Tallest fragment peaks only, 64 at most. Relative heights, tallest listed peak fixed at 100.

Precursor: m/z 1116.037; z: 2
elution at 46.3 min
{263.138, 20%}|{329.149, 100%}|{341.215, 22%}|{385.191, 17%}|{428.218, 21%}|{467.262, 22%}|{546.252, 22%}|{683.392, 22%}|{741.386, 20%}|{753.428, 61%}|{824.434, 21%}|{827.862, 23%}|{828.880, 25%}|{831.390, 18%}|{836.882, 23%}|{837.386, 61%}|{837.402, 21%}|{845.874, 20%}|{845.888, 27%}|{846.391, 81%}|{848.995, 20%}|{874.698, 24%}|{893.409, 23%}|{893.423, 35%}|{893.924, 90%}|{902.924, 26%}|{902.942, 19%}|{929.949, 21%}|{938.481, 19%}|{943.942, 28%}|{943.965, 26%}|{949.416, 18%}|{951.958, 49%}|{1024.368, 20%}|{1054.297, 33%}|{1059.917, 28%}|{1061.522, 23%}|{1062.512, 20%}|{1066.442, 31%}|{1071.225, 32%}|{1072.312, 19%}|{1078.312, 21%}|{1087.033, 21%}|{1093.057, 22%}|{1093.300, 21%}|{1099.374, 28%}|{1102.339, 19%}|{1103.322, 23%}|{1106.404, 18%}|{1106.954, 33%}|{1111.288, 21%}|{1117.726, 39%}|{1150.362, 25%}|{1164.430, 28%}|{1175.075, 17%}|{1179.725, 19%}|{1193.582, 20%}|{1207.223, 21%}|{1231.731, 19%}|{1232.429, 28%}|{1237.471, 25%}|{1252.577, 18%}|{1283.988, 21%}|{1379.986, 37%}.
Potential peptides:
1. GLAVGNGLASYEQNDNSLVYF: possible, 60%
Peak annotations: {"y2": 329.149, "y3": 428.218, "b4": 341.215, "b9": 753.428}

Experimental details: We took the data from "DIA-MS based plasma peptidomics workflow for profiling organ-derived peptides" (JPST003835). This sample is of Mus musculus origin. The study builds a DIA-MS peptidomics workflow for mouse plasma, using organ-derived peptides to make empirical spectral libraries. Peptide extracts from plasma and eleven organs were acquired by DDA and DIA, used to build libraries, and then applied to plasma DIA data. Sample details: material: muscle; extract: endogenous peptide extract. No protease step here; the peptides were measured undigested. Spectrometer: timsTOF HT.